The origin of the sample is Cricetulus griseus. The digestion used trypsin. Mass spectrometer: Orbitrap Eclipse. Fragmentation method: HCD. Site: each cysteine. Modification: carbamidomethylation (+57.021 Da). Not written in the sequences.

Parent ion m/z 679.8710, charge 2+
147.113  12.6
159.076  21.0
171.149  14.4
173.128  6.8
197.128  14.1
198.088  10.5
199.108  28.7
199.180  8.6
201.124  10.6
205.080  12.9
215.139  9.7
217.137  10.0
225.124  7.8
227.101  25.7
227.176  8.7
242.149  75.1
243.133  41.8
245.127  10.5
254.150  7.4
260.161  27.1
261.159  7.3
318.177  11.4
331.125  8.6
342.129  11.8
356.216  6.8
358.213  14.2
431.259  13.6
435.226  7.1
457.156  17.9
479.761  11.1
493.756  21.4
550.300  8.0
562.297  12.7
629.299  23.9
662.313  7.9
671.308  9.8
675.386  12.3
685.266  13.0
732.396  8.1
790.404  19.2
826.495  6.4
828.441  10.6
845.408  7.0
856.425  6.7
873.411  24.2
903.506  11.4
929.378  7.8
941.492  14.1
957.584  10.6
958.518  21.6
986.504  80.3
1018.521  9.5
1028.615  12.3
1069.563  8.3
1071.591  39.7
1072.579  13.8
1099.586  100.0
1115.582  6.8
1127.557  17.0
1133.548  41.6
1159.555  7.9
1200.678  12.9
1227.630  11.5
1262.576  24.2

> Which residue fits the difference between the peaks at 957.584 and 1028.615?
Difference 71.031, in line with alanine (A) (residue mass 71.037).

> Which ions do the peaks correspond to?
260.161 is y2 +QL, 957.584 is y8, 1028.615 is y9 +A, 1200.678 is y11 +GD, 159.076 is b2 +AS, 331.125 is b4 +GD, 629.299 is b7 +AAR, 873.411 is b9 +PF, 986.504 is b10 +L, 493.756 is b10(2+), 1099.586 is b11 +L, 550.300 is b11(2+), 1227.630 is b12 +Q, 242.149 is y2-H2O, 243.133 is y2-NH3, 356.216 is y3-NH3, 198.088 is b3-H2O, 1071.591 is a11, 358.213 is internal-PFL

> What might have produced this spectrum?
#1 ASGDAARPFLLQL - 99%

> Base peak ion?
The peak at m/z 1099.586 is assigned to b11, which represents the first 11 residues (ASGDAARPFLL), charge 1+.

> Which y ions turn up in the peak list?
y2, y8, y9 and y11.

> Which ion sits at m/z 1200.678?
m/z 1200.678 corresponds to y11, i.e. the last 11 residues (GDAARPFLLQL), charge 1+.

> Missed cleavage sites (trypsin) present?
The peptide contains none.